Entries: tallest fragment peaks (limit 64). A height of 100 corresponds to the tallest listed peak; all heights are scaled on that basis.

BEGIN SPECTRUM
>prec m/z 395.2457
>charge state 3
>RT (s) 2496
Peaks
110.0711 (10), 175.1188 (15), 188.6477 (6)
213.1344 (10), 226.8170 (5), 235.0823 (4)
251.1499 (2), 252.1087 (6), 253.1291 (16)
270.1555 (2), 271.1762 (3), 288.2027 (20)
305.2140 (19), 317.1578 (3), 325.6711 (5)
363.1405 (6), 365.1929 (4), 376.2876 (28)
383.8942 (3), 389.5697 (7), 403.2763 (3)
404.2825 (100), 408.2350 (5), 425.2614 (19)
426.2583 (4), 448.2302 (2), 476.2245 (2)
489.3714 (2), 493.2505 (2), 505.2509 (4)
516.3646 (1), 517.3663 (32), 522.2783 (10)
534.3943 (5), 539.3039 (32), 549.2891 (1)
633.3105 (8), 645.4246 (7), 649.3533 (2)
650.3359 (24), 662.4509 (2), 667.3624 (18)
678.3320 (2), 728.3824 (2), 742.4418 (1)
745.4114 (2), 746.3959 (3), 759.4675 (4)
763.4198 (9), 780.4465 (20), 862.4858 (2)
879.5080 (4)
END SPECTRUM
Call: [+304.2071]-VLQNHLR [very strong]
Mods: a TMTpro tag on the N-terminus | Chemical formula: C46[13C]7H91N15[15N]2O13 | Theoretical neutral mass: 1182.7158 Da | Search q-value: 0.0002 | Order taken from the database: none
Fragment assignments: 404.28 [b1] | 539.30 [y4] | 517.37 [b2] | 376.29 [a1] | 650.34 [y5-NH3] | 780.45 [y6] | 288.20 [y2] | 305.21 [cleaved tag] | 425.26 [y3] | 667.36 [y5] | 175.12 [y1] | 522.28 [y4-NH3] | 110.07 [H immonium] | 213.13 [y3++] | 763.42 [y6-NH3] | 389.57 [prec-NH3+++] | 645.42 [b3] | 252.11 [int. NH] | 325.67 [y5-NH3++] | 408.24 [y3-NH3] | 759.47 [b4] | 365.19 [int. NHL] | 879.51 [b5-NH3] | 271.18 [y2-NH3] | 251.15 [int. HL] | 270.16 [y4++] | 489.37 [a2] | 493.25 [int. LQNH] | 742.44 [b4-NH3]

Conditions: Proteolysis was carried out with trypsin. Run on Orbitrap Fusion Lumos.